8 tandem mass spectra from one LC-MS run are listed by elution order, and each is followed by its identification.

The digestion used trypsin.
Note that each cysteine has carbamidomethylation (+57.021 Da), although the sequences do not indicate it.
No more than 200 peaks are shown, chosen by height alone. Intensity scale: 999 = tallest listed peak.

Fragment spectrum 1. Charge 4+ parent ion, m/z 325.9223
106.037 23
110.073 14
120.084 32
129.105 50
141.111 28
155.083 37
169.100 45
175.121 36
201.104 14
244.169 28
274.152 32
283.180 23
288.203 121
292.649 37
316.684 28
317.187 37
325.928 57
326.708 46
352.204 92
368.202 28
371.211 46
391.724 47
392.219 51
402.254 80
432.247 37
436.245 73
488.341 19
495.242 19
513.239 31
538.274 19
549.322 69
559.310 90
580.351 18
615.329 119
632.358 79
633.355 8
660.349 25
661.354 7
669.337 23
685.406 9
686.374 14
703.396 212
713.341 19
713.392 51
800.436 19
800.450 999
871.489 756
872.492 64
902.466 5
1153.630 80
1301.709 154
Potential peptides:
1. EQSRPAAAAFPR, probability 90%
Molecular formula: C56H89N19O17 | Mass error: -6.4 ppm | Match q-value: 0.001
Peak labels:
m/z 703.40: y7
m/z 615.33: y6-NH3
m/z 352.20: y7(2+)
m/z 1153.63: y11-H2O
m/z 632.36: y6
m/z 325.93: precursor(4+)
m/z 392.22: y8-NH3(2+)
m/z 175.12: y1
m/z 120.08: F immonium
m/z 316.68: y6(2+)
m/z 669.34: b6
m/z 800.44: y8
m/z 686.37: y7-NH3

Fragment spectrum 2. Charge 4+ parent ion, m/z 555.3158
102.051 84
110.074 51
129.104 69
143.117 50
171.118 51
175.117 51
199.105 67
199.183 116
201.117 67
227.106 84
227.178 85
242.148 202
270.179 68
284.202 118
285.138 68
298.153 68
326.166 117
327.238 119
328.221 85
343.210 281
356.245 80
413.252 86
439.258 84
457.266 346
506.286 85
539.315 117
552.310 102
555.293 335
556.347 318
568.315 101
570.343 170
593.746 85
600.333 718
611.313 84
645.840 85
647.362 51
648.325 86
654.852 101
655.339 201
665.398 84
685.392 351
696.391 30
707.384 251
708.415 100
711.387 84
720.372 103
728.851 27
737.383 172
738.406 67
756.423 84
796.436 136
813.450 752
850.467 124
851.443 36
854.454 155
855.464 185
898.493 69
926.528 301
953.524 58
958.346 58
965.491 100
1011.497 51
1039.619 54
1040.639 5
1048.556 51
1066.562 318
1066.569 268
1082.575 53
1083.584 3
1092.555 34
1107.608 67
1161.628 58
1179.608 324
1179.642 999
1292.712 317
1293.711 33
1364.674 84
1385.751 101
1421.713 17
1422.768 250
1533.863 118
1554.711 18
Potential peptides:
1. KQVTVEAGILLTDLHPQLDK, probability 99%
Molecular formula: C99H168N26O31 | Mass error: -1.3 ppm | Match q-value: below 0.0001
Peak labels:
m/z 1179.64: y10
m/z 813.45: b8
m/z 600.33: y5
m/z 685.39: b6
m/z 1066.56: y9
m/z 1292.71: y11
m/z 926.53: b9
m/z 242.15: int QL
m/z 737.38: y6
m/z 850.47: y7
m/z 1533.86: y14
m/z 539.32: b5-NH3
m/z 720.37: y6-NH3
m/z 965.49: y8
m/z 328.22: int LLT
m/z 439.26: b4-H2O
m/z 756.42: b7
m/z 738.41: b7-H2O
m/z 1161.63: y10-H2O
m/z 1039.62: b10
m/z 110.07: H immonium
m/z 1048.56: y9-H2O
m/z 1293.71: y11 13C

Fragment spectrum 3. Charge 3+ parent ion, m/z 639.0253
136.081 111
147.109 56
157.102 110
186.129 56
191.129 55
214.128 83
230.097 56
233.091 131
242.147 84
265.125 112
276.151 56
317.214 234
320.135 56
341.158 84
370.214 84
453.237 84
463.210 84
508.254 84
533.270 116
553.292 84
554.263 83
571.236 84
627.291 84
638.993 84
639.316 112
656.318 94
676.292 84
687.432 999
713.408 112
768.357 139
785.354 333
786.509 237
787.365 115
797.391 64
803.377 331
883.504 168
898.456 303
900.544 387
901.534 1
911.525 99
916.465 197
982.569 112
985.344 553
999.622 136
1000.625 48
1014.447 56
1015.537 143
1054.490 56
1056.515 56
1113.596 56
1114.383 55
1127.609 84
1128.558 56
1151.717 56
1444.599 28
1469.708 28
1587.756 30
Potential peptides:
1. TMIQQGGSIVNVGSIIGLK, probability 90%
Molecular formula: C83H147N23O26S | Mass error: -3.5 ppm | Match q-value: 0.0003
Peak labels:
m/z 687.43: y7
m/z 900.54: y9
m/z 785.35: b8-H2O
m/z 803.38: b8
m/z 898.46: b9-H2O
m/z 786.51: y8
m/z 317.21: y3
m/z 916.47: b9
m/z 1015.54: b10
m/z 999.62: y10
m/z 233.09: b2
m/z 1000.63: y10 13C

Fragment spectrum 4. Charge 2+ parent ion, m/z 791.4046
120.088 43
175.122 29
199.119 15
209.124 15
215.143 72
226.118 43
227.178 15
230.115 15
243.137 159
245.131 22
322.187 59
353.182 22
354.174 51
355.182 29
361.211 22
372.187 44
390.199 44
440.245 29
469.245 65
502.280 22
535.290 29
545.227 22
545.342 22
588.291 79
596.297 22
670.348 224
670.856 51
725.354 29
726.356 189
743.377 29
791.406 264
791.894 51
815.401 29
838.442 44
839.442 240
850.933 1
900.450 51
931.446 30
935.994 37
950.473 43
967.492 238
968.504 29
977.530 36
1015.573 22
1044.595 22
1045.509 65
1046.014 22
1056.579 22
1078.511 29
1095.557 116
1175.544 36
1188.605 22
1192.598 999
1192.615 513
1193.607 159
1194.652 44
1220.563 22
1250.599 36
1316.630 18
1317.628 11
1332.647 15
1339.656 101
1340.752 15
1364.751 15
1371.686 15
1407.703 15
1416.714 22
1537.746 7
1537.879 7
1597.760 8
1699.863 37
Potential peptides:
1. ELFPQQLEQFFR, probability 99%
Molecular formula: C75H108N18O20 | Mass error: -2.6 ppm | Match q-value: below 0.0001
Peak labels:
m/z 1192.62: y9
m/z 791.41: precursor(2+)
m/z 839.44: y6
m/z 967.49: y7
m/z 670.35: y10(2+)
m/z 726.36: y5
m/z 243.14: b2
m/z 1095.56: y8
m/z 1339.66: y10
m/z 588.29: y9-NH3(2+)
m/z 215.14: a2
m/z 469.25: b4-H2O
m/z 322.19: y2
m/z 670.86: y10(2+) 13C
m/z 838.44: b7-H2O
m/z 372.19: b3-H2O
m/z 390.20: b3
m/z 226.12: int PQ
m/z 950.47: y7-NH3
m/z 968.50: y7 13C
m/z 175.12: y1
m/z 725.35: b6-H2O
m/z 743.38: b6
m/z 1078.51: y8-NH3
m/z 245.13: int FP
m/z 1407.70: b11

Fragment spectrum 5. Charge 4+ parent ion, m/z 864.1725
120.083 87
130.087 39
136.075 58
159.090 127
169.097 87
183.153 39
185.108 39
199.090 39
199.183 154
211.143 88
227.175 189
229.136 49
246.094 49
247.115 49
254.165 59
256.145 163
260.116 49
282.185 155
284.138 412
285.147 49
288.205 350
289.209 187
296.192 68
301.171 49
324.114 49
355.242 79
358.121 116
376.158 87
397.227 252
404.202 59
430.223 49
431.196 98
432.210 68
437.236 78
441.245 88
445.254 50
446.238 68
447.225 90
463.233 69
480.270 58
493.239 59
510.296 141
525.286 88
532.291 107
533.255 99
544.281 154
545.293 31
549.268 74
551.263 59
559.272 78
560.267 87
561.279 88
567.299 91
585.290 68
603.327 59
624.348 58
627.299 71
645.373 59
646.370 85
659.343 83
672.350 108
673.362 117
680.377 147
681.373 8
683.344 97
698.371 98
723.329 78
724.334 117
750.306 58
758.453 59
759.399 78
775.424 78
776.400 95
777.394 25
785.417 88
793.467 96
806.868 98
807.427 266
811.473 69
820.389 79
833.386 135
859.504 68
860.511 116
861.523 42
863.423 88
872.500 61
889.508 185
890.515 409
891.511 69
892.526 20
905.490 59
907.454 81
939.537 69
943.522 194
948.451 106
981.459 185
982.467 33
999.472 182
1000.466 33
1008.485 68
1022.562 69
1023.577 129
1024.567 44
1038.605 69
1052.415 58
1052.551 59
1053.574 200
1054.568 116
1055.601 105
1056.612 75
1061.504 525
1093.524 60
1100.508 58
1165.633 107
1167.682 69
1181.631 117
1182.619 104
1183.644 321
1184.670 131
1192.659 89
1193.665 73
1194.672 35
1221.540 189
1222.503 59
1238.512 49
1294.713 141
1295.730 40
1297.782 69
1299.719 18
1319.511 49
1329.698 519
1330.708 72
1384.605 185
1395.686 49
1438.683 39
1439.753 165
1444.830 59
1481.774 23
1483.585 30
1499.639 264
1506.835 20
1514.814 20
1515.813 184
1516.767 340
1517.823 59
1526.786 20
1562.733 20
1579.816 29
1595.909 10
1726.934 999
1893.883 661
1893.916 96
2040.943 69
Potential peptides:
1. ILSTPWLQVCNTFPALLDYCPGSHNQFFK, probability 99%
Molecular formula: C160H233N39O43S2 | Mass error: -2.2 ppm | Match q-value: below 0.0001
Peak labels:
m/z 1893.88: y16
m/z 1061.50: y9
m/z 1499.64: y12
m/z 227.18: b2
m/z 1221.54: y10
m/z 1384.61: y11
m/z 981.46: y24(3+)
m/z 199.18: a2
m/z 680.38: b6-H2O
m/z 159.09: W immonium
m/z 698.37: b6
m/z 806.87: y13(2+)
m/z 683.34: y5
m/z 793.47: b7-H2O
m/z 441.25: y3
m/z 120.08: F immonium
m/z 907.45: y7
m/z 939.54: b8
m/z 1038.61: b9
m/z 811.47: b7
m/z 2040.94: y17
m/z 296.19: b3-H2O
m/z 750.31: y12(2+)
m/z 136.08: Y immonium
m/z 624.35: int PWLQV
m/z 1395.69: b12-H2O
m/z 130.09: y1-NH3

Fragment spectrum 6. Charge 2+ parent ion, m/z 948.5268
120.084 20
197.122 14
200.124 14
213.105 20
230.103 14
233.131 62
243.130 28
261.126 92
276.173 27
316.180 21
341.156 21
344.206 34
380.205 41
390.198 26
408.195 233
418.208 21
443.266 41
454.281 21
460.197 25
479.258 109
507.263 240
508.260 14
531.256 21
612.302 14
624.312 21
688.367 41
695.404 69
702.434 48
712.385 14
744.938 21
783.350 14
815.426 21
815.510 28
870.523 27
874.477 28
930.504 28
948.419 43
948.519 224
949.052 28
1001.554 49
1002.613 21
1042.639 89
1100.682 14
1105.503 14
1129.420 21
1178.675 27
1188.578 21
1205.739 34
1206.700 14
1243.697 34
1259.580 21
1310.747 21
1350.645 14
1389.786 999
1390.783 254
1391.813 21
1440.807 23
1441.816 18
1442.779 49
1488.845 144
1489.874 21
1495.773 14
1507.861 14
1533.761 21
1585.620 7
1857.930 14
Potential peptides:
1. M[+15.9949]IFVPSYINISLILEK, probability 90%
Molecular formula: C90H146N18O24S | Mass error: -4.6 ppm | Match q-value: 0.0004
Peak labels:
m/z 1389.79: y12
m/z 1390.78: y12 13C
m/z 507.26: b4
m/z 408.20: b3
m/z 948.52: precursor(2+)
m/z 1488.85: y13
m/z 261.13: b2
m/z 1042.64: y9
m/z 695.40: y12(2+)
m/z 233.13: a2
m/z 702.43: y6
m/z 380.21: a3
m/z 688.37: int PSYINI
m/z 243.13: int LE
m/z 815.51: y7
m/z 744.94: y13(2+)

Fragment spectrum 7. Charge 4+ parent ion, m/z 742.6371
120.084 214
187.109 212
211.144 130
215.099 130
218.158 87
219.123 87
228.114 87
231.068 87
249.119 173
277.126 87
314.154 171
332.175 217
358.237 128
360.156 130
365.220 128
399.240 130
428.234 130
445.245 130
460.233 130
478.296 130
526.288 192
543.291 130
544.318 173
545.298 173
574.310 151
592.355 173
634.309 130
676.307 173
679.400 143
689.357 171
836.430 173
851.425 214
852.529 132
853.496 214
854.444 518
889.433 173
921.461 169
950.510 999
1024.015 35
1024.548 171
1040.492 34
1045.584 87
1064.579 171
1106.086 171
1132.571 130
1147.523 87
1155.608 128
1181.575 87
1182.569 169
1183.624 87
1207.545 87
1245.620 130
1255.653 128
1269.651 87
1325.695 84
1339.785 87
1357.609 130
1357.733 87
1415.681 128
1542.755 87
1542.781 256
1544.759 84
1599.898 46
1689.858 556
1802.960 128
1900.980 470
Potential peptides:
1. DVPFSIVYFPLFANLNQLGRPSSEEK, probability 90%
Molecular formula: C138H207N33O40 | Mass error: +0.5 ppm | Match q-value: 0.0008
Peak labels:
m/z 950.51: y17(2+)
m/z 1689.86: y15
m/z 1542.78: y14
m/z 120.08: F immonium
m/z 187.11: a2
m/z 676.31: y6
m/z 836.43: y15-H2O(2+)
m/z 889.43: y8
m/z 921.46: b8
m/z 215.10: b2
m/z 445.25: int PFSI
m/z 543.29: int PLFAN
m/z 1802.96: y16
m/z 1357.73: y12
m/z 1024.02: y18(2+)

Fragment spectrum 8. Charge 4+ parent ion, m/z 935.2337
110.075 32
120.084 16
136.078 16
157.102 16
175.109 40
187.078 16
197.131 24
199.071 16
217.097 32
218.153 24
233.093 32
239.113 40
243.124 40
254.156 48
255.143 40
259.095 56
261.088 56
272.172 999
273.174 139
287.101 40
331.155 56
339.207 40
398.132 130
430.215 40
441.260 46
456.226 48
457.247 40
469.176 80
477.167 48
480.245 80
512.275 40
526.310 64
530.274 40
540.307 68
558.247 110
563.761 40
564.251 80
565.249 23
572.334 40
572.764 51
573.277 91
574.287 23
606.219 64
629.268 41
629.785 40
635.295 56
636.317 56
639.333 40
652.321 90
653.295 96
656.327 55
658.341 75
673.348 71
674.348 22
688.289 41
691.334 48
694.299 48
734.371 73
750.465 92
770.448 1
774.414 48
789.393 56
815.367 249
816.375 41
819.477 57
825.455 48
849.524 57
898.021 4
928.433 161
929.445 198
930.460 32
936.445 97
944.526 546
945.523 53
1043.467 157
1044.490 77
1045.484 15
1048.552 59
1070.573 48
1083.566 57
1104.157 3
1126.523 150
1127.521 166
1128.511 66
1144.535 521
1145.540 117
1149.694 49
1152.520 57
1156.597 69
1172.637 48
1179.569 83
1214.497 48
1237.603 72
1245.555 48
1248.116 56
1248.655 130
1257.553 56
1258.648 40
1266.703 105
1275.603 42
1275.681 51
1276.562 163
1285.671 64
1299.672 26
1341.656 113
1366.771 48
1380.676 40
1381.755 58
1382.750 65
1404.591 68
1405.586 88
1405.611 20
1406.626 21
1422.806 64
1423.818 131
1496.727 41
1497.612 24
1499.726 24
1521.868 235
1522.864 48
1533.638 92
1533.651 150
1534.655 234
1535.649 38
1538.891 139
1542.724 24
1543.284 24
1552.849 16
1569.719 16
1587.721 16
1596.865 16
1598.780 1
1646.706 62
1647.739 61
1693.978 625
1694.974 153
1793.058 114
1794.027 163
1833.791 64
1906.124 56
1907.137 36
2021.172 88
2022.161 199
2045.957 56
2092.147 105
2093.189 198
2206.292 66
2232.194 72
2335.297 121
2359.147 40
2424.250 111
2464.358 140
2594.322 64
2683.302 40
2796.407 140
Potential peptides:
1. HTIQGDYIDTMEEIADLVGVRPNILPLVFTDPR, probability 90%
Molecular formula: C167H265N43O52S | Mass error: -2.1 ppm | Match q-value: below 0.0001
Peak labels:
m/z 272.17: y2
m/z 1693.98: y15
m/z 944.53: y8
m/z 1144.54: b10
m/z 815.37: b7
m/z 1534.66: b13 13C
m/z 2022.16: y18 13C
m/z 1127.52: b10-NH3
m/z 928.43: b8
m/z 1043.47: b9
m/z 1694.97: y15 13C
m/z 1126.52: b10-H2O
m/z 1533.65: b13
m/z 273.17: y2 13C
m/z 1145.54: b10 13C
m/z 1793.06: y16
m/z 1266.70: y11-H2O
m/z 2092.15: y19
m/z 1405.59: b12 13C
m/z 2021.17: y18
m/z 564.25: b10-NH3(2+)
m/z 734.37: y6
m/z 1404.59: b12
m/z 1382.75: y12 13C
m/z 1646.71: b14
m/z 1381.76: y12
m/z 261.09: int ME
m/z 1257.55: b11-H2O
m/z 1906.12: y17
m/z 945.52: y8 13C
m/z 572.76: b10(2+)
m/z 477.17: int DTME
m/z 694.30: b12-NH3(2+)
m/z 1275.60: b23-H2O(2+)
m/z 816.38: b7 13C
m/z 239.11: b2
m/z 255.14: y2-NH3
m/z 563.76: b10-H2O(2+)
m/z 629.79: b11-NH3(2+)
m/z 1535.65: b13 13C2
m/z 1907.14: y17 13C
m/z 233.09: int TM
m/z 1543.28: b28-H2O(2+)
m/z 136.08: Y immonium